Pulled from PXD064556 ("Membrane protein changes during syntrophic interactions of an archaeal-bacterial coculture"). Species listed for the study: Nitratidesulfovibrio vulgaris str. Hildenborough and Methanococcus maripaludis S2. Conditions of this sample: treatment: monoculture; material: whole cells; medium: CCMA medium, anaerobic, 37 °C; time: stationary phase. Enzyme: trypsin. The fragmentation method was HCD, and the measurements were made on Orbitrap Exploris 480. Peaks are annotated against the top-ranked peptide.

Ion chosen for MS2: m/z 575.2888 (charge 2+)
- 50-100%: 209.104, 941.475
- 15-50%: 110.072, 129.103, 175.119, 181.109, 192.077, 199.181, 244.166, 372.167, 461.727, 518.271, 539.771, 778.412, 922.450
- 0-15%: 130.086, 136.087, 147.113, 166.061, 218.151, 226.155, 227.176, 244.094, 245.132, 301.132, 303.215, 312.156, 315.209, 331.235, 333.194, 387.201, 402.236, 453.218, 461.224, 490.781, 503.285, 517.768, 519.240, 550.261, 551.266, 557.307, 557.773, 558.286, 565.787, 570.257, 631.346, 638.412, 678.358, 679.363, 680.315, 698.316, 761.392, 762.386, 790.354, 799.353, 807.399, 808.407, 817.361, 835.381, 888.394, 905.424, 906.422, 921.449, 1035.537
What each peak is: immonium H at 110.072, y1-H2O+ at 129.103, y1-NH3+ at 130.086, y1+ at 147.113, a2+ at 181.109, b2+ at 209.104, y2-H2O+ at 226.155, y2+ at 244.166, int. HY at 301.132, y3+ at 315.209, b3+ at 372.167, y4+ at 402.236, y5+ at 503.285, b4+ at 519.240, y9++ at 539.771, y6+ at 631.346, y7-NH3+ at 761.392, y7+ at 778.412, b7-H2O+ at 817.361, b7+ at 835.381, b8-H2O+ at 888.394, b8+ at 906.422, y8+ at 941.475
Possible peptides:
- AHYFQTSAPK - 0.99
Chemical formula: C53H76N14O15; Calculated monoisotopic mass: 1148.5615 Da; Precursor mass error: +1.4 ppm; Intensity explained: 55%; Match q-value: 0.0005; Source protein: Acetolactate synthase (ilvB, Q6LZH8); Protein positions: 402-411; Species: Methanococcus maripaludis; Observed mass: 1148.563 Da; Order taken from the database: none